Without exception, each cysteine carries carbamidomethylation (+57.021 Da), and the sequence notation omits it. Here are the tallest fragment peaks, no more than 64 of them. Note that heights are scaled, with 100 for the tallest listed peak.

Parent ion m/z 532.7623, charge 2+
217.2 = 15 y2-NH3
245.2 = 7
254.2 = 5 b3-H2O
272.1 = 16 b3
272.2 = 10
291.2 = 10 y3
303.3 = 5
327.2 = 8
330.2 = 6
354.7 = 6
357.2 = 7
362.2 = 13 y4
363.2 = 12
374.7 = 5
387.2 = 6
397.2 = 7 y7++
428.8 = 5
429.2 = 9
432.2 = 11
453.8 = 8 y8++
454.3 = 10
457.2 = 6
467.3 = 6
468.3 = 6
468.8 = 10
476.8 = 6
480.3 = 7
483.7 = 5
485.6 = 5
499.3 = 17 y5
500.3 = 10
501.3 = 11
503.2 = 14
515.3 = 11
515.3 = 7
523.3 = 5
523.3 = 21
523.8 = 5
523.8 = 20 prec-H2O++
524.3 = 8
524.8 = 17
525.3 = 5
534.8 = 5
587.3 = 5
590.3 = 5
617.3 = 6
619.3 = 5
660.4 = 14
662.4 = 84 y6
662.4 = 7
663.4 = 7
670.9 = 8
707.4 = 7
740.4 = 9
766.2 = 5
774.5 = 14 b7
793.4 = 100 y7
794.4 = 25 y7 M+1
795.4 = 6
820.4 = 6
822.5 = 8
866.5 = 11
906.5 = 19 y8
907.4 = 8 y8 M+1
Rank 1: GTLMYHAGSK
Estimated confidence: high
Alternatives: none found
Modifications: none
Molecular formula: C46H73N13O14S
Theoretical neutral mass: 1063.5121 Da
Precursor mass error: -1.9 ppm
Matched intensity: 48%
Cleavages seen: 6 of 9
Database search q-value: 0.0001
Neutral mass: 1063.510 Da

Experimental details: The sample was obtained from Saccharomyces cerevisiae. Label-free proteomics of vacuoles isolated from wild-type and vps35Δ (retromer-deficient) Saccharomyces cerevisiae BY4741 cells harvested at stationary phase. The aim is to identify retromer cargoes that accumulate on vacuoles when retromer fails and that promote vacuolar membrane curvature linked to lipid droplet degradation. Sample conditions: strain: BY4741; material: isolated vacuoles; genotype: vps35 deletion; time: stationary phase. enzyme=trypsin. Expect fragment mass errors of up to 0.5 m/z.